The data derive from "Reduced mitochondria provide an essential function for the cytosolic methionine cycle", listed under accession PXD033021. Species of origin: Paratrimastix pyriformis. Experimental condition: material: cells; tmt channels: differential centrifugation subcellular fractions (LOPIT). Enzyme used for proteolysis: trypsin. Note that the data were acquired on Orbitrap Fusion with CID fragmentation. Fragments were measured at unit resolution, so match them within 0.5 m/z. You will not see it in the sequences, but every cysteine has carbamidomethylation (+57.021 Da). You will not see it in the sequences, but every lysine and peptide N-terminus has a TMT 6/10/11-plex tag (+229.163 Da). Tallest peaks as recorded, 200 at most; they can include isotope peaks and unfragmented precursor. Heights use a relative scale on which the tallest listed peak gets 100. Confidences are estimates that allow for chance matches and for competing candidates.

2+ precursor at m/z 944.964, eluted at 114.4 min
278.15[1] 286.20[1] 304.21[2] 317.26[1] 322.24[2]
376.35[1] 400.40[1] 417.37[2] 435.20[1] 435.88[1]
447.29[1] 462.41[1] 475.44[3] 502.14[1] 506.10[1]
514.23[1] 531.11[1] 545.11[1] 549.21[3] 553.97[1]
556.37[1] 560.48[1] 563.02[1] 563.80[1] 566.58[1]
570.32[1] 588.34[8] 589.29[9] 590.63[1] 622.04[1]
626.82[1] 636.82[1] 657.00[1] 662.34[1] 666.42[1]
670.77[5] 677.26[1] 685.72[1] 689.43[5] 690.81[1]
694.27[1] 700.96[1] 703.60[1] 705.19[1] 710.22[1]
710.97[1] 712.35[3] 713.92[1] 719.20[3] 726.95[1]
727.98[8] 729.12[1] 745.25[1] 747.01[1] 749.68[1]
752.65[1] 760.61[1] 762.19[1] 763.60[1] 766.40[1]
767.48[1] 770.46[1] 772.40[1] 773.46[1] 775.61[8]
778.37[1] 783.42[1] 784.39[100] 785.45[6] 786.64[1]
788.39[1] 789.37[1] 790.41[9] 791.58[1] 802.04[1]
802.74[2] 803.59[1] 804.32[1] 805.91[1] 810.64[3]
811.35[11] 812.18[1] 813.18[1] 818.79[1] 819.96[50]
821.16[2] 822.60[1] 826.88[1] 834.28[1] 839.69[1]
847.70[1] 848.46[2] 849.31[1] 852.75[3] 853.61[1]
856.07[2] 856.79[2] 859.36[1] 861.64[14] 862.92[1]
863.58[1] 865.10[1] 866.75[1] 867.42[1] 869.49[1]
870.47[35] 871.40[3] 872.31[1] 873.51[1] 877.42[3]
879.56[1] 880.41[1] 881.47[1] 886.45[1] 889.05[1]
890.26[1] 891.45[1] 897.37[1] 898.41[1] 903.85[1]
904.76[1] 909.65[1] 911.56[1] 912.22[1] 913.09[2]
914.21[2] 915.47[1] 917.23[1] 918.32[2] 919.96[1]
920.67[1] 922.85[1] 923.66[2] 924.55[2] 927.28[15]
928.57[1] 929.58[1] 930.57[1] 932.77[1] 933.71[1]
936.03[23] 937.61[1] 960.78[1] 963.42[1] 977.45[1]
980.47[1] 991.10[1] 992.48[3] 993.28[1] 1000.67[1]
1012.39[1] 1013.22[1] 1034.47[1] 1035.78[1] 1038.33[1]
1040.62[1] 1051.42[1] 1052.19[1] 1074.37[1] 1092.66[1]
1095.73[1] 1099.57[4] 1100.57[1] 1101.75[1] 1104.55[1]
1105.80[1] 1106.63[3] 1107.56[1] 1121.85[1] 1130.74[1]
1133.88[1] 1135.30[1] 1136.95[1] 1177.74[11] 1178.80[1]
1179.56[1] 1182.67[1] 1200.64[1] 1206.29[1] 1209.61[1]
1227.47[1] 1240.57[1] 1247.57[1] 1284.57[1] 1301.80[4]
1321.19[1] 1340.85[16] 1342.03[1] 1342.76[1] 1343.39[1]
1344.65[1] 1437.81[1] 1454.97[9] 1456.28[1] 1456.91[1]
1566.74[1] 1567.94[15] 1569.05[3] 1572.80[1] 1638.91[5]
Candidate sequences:
1. SGTITTSDNAYNIATM (confidence 99%)
Modified residues: only the fixed ones
Theoretical neutral mass: 1887.9087 Da
Bonds covered: 12 of 15
Neutral mass: 1887.913 Da
Termini: one end was not made by the enzyme
Fragment assignments:
549.21 y5+
712.35 y6+
1099.57 y10+
1301.80 y12+
475.44 b3+
588.34 b4+
689.43 b5+
790.41 b6+
877.42 b7+
992.48 b8+
1106.63 b9+
1177.74 b10+
1340.85 b11+
1454.97 b12+
1567.94 b13+
1638.91 b14+
304.21 y3-H2O+
936.03 p-H2O++
791.58 b6+ isotope
993.28 b8+ isotope
1100.57 y10+ isotope
1107.56 b9+ isotope
1178.80 b10+ isotope
1342.03 b11+ isotope
1569.05 b13+ isotope